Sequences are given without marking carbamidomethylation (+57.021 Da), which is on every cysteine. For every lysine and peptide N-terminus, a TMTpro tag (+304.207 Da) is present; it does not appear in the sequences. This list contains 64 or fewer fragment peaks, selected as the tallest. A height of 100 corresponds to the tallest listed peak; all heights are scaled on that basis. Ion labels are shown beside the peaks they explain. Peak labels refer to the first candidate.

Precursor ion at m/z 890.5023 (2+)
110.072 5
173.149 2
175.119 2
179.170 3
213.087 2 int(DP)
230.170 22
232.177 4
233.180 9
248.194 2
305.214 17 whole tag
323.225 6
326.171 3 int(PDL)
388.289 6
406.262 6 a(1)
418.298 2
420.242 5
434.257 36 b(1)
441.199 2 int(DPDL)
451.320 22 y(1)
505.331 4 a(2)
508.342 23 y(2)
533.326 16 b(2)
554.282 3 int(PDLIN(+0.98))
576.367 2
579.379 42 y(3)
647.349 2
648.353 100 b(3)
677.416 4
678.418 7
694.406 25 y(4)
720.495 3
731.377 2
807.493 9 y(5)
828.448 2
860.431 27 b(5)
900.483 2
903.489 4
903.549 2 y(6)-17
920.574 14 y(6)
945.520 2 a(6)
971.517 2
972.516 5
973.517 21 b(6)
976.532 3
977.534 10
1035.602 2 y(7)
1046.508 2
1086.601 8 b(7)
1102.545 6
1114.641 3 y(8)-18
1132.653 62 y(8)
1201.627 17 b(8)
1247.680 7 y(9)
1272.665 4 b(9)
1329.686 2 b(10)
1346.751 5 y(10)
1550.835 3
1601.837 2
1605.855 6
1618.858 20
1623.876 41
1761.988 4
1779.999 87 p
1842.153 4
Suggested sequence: EVDPDLIN(+0.98)AGK - near certain
Mods: deamidation on N8; Elemental formula: C66[13C]14H132N14[15N]4O26; Calculated monoisotopic mass: 1778.9911 Da; Error: -0.6 ppm; Matched intensity: 74%; Protein match: Succinyl-CoA:3-ketoacid-coenzyme A transferase (OXCT1, A0A9F2KWL1); Location: 369-379; Measured neutral mass: 1778.990 Da; Residues whose order the peaks leave open: none

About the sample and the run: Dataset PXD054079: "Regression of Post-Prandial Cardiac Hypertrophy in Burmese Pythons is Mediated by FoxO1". The sample under study is from Python bivittatus. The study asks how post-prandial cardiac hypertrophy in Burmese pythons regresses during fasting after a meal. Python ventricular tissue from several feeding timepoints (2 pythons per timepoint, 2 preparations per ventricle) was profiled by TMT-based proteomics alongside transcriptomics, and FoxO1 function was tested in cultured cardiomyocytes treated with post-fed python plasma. Recorded for this sample: material: heart ventricle tissue; mixed: pooled feeding timepoints (TMT multiplex). Proteolysis: trypsin. What were the spectra measured on? Q Exactive HF-X. Fragment m/z values are singly charged equivalents where a charge could be assigned, and as recorded otherwise.